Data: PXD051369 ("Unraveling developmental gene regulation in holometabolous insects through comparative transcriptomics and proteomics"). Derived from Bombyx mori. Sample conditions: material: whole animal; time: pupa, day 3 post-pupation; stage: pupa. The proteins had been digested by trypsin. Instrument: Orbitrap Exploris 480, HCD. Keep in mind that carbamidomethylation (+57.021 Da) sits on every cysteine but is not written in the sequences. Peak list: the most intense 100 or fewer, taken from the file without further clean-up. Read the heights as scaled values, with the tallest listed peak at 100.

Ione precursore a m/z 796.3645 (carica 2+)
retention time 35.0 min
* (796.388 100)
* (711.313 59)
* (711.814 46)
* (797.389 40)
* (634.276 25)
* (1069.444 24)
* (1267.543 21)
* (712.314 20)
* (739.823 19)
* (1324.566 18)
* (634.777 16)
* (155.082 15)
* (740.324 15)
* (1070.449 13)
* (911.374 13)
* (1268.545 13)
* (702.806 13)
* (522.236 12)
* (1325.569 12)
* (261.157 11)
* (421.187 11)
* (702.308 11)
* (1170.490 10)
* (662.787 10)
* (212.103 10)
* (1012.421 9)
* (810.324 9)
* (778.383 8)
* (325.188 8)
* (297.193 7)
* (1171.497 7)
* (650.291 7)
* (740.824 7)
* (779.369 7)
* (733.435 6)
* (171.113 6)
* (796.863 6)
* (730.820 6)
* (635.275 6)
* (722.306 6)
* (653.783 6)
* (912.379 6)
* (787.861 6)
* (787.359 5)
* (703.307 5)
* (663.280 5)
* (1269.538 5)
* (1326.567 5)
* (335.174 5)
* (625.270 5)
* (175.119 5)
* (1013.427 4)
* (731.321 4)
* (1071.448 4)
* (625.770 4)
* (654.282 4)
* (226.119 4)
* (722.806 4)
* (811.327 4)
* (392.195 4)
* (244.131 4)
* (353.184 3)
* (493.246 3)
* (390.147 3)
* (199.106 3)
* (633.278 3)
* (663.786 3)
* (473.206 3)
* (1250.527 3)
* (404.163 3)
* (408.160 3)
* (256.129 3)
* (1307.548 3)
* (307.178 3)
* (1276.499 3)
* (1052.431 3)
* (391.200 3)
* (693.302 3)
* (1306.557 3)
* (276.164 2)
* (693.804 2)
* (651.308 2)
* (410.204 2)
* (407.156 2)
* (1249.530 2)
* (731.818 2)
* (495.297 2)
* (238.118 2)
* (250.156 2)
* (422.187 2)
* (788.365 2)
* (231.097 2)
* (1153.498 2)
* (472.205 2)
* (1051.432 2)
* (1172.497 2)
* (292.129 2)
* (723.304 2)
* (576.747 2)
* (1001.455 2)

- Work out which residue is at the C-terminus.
  Lysine [K].

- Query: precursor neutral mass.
  The value is 1590.714 Da, the product of (m/z − 1.00728) and 2.

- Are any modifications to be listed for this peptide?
  No, there is none to report.

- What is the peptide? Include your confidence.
  LGPGPTGTTCQTCNK, 99%

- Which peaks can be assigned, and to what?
  155.082 (int. GP) | 171.113 (b2) | 199.106 (int. PT) | 212.103 (int. GPG) | 238.118 (int. GPT-H2O) | 244.131 (y2-NH3) | 250.156 (b3-H2O) | 256.129 (int. GPT) | 261.157 (y2) | 297.193 (a4) | 307.178 (b4-H2O) | 325.188 (b4) | 353.184 (int. PGPT) | 390.147 (int. TCQ) | 404.163 (y3-NH3) | 410.204 (int. PGPTG) | 421.187 (y3) | 422.187 (y3 13C) | 522.236 (y4) | 576.747 (y10-H2O++) | 625.270 (y11-H2O++) | 625.770 (y11-H2O++ 13C) | 634.276 (y11++) | 634.777 (y11++ 13C) | 635.275 (y11++ 13C2) | 650.291 (y5) | 653.783 (y12-H2O++) | 654.282 (y12-H2O++ 13C) | 662.787 (y12++) | 702.308 (y13-H2O++) | 702.806 (y13-NH3++) | 703.307 (y13-NH3++ 13C) | 711.313 (y13++) | 711.814 (y13++ 13C) | 712.314 (y13++ 13C2) | 730.820 (y14-H2O++) | 731.321 (y14-H2O++ 13C) | 731.818 (y14-H2O++ 13C2) | 739.823 (y14++) | 740.324 (y14++ 13C) | 740.824 (y14++ 13C2) | 787.359 (prec-H2O++) | 787.861 (prec-H2O++ 13C) | 788.365 (prec-H2O++ 13C2) | 810.324 (y6) | 811.327 (y6 13C) | 911.374 (y7) | 912.379 (y7 13C) | 1012.421 (y8) | 1013.427 (y8 13C) | 1051.432 (y9-H2O) | 1052.431 (y9-H2O 13C) | 1069.444 (y9) | 1070.449 (y9 13C) | 1071.448 (y9 13C2) | 1170.490 (y10) | 1171.497 (y10 13C) | 1172.497 (y10 13C2) | 1249.530 (y11-H2O) | 1250.527 (y11-NH3) | 1267.543 (y11) | 1268.545 (y11 13C) | 1269.538 (y11 13C2) | 1306.557 (y12-H2O) | 1307.548 (y12-NH3) | 1324.566 (y12) | 1325.569 (y12 13C) | 1326.567 (y12 13C2)

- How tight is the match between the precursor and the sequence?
  With a calculated m/z of 796.3638, the error comes to +0.9 ppm.

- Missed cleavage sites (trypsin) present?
  It has none.

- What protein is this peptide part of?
  LITAF domain-containing protein (A0A8R2HMM2), residues 108 to 122; number of other genes with the same peptide: 4.

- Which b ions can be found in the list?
  b2 and b4.